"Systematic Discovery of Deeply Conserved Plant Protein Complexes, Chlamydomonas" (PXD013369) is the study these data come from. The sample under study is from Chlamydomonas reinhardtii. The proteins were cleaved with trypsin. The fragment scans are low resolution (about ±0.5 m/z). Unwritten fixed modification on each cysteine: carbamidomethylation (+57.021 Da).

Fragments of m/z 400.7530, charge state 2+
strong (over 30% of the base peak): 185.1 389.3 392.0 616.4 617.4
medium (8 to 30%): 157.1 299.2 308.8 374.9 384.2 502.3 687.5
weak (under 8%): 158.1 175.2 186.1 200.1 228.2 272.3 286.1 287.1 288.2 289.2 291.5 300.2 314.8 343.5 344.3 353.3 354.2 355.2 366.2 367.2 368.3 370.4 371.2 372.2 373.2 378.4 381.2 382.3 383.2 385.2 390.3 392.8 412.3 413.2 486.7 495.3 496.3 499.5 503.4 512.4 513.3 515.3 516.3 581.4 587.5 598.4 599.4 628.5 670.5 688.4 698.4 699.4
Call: LANLTLR, 99%
Modifications: none
Elemental formula: C35H65N11O10
Cleavages seen: 6 of 6
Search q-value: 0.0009
Order not fixed by the main ion series: none
Fragment matches: y1-H2O or a2 (157.1), y1 (175.2), b2 (185.1), y2 (288.2), b3 (299.2), y5 2+ (308.8), y3-H2O (371.2), y3-NH3 (372.2), a4 (384.2), y3 (389.3), y3 isotope (390.3), parent-H2O 2+ (392.0), b4 (412.3), b4 isotope (413.2), b5-NH3 (496.3), y4 (502.3), y4 isotope (503.4), y5-NH3 (599.4), y5 (616.4), y5 isotope (617.4), y6-NH3 (670.5), y6 (687.5), y6 isotope (688.4)